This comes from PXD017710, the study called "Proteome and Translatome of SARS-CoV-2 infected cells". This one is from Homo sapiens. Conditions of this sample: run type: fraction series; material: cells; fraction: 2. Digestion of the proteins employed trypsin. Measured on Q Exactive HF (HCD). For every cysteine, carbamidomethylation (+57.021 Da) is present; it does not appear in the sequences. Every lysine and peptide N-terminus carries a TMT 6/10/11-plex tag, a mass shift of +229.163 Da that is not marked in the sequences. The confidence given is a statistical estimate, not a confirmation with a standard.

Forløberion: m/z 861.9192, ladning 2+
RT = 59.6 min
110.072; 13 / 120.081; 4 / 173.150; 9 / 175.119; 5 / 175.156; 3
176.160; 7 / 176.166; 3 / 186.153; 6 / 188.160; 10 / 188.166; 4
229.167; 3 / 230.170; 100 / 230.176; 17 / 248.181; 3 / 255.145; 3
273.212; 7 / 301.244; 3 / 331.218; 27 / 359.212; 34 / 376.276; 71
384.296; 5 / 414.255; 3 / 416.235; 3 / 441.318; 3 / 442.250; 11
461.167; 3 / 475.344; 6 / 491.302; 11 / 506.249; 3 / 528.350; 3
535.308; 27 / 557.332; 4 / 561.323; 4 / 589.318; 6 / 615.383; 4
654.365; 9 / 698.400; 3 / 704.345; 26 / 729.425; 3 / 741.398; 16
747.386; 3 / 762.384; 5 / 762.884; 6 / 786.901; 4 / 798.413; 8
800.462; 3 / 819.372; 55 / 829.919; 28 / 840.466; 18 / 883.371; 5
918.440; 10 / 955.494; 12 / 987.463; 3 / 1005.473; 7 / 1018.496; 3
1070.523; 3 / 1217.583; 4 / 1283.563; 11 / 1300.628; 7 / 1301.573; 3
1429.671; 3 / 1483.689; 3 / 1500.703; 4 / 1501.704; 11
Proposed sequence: EM[+15.9949]FDDVSYDK
ID confidence: confident
Error: +0.8 ppm; Intensity explained: 68%; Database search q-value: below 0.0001; Protein's organism: Homo sapiens; Measured neutral mass: 1721.824 Da; Stretches of unproven order: none
Marked peaks: 376.28 is y1, 491.30 is y2, 654.37 is y3, 741.40 is y4, 840.47 is y5, 955.49 is y6, 1070.52 is y7, 1217.58 is y8, 359.21 is b1, 506.25 is b2, 883.37 is b5, 1300.63 is y9-CH4SO, 442.25 is b2-CH4SO, 589.32 is b3-CH4SO, 704.35 is b4-CH4SO, 819.37 is b5-CH4SO, 918.44 is b6-CH4SO, 1005.47 is b7-CH4SO, 1283.56 is b9-CH4SO, 331.22 is a1, 829.92 is p-CH4SO++, 120.08 is imm F, 230.17 is cleaved tag